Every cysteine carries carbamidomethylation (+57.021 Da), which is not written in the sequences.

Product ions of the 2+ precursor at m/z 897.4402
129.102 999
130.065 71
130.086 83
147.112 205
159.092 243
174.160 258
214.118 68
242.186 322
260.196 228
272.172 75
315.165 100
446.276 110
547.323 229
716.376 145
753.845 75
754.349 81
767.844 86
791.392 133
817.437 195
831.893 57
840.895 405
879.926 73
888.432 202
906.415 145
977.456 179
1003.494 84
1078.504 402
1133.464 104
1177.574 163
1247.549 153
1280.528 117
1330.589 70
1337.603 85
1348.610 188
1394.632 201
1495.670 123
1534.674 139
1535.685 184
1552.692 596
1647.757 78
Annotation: y1 (147.112) | y2 (260.196) | y3 (446.276) | y4 (547.323) | y6 (791.392) | y7 (906.415) | y8 (977.456) | y9 (1078.504) | y10 (1177.574) | y11 (1337.603) | y12 (1394.632) | y13 (1495.670) | y14 (1552.692) | y15^2 (840.895) | b2 (242.186) | b7 (716.376) | b10 (1003.494) | b12 (1247.549) | b13 (1348.610) | b14 (1534.674) | b14^2 (767.844) | b15 (1647.757) | y1-H2O (129.102) | y1-NH3 (130.086) | y15-H2O^2 (831.893) | b13-H2O (1330.589) | precursor-H2O^2 (888.432) | W immonium (159.092) | b14 iso1 (1535.685)
Best match: IKGTGCVTADEDTWIK [confident]
PTMs: only the fixed ones | Elemental formula: C77H124N20O27S | Theoretical neutral mass: 1792.8666 Da | Intensity explained: 84% | Backbone bonds with an ion: 14 of 15 | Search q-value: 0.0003 | Measured neutral mass: 1792.866 Da | Residues the ladder does not order: E11-D12

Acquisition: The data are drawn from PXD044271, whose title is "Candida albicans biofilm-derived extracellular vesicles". Organism(s): Candida albicans. Conditions of this sample: strain: SC5314; material: biofilm-derived extracellular vesicles; medium: RPMI 1640 with HEPES; time: 48 h biofilm growth. The digesting enzyme was trypsin. What were the spectra measured on? Q Exactive HF.